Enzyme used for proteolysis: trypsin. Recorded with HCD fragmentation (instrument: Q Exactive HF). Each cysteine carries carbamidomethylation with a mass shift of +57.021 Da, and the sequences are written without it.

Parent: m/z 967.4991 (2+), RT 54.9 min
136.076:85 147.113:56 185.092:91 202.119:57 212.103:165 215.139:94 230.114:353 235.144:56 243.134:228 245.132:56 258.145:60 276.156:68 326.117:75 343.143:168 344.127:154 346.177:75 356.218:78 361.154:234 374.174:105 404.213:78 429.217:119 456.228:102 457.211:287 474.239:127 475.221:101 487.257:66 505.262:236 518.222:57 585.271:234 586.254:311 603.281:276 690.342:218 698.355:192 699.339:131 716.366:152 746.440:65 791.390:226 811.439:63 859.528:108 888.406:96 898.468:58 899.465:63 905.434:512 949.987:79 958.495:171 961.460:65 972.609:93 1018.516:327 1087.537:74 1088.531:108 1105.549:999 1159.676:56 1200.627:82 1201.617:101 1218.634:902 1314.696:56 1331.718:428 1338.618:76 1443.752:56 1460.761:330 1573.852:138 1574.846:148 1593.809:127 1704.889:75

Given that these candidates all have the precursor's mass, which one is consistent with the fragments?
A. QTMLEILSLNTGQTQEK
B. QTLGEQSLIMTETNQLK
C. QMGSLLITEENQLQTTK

It is A, QTMLEILSLNTGQTQEK. The b and y ions that match come to 19 for A, 3 for B and 1 for C.

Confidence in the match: very high, 99%
Ion assignments: 147.113 is y1 | 276.156 is y2 | 404.213 is y3 | 505.262 is y4 | 690.342 is y6 | 791.390 is y7 | 905.434 is y8 | 1018.516 is y9 | 1105.549 is y10 | 1218.634 is y11 | 1331.718 is y12 | 1460.761 is y13 | 1573.852 is y14 | 1704.889 is y15 | 230.114 is b2 | 361.154 is b3 | 474.239 is b4 | 603.281 is b5 | 716.366 is b6 | 258.145 is y2-18 | 888.406 is y8-17 | 1087.537 is y10-18 | 1088.531 is y10-17 | 1200.627 is y11-18 | 1201.617 is y11-17 | 1314.696 is y12-17 | 212.103 is b2-18 | 343.143 is b3-18 | 344.127 is b3-17 | 456.228 is b4-18 | 457.211 is b4-17 | 585.271 is b5-18 | 586.254 is b5-17 | 698.355 is b6-18 | 699.339 is b6-17 | 811.439 is b7-18 | 898.468 is b8-18 | 202.119 is a2 | 958.495 is prec-18^2+ | 215.139 is internal-LE-28 | 243.134 is internal-LE | 245.132 is internal-ML | 346.177 is internal-TML | 356.218 is internal-LEI | 374.174 is internal-MLE | 475.221 is internal-TMLE | 487.257 is internal-MLEI | 899.465 is b8-18 isotope | 1574.846 is y14 isotope